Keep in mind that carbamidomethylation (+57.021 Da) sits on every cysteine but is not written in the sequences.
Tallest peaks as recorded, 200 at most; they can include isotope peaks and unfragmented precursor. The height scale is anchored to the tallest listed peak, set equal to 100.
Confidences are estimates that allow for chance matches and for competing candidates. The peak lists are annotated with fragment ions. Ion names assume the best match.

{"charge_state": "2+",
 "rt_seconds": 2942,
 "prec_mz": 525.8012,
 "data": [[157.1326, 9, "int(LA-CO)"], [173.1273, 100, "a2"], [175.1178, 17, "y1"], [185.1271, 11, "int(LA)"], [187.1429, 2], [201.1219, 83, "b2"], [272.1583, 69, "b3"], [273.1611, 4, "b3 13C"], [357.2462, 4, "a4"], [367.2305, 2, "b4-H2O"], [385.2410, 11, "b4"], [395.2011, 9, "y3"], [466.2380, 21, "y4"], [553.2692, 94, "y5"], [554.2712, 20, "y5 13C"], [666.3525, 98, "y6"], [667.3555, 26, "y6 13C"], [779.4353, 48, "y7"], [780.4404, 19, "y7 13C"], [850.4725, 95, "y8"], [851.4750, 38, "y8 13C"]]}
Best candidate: SLALLSAGYR 99%
Modifications: none; Matched intensity: 100%; Bonds covered: 7 of 9; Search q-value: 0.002; Neutral mass: 1049.588 Da; Residues whose order the peaks leave open: S1-L2, G8-Y9

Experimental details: The peptides result from digestion with trypsin. Mass spectrometer used: Q Exactive.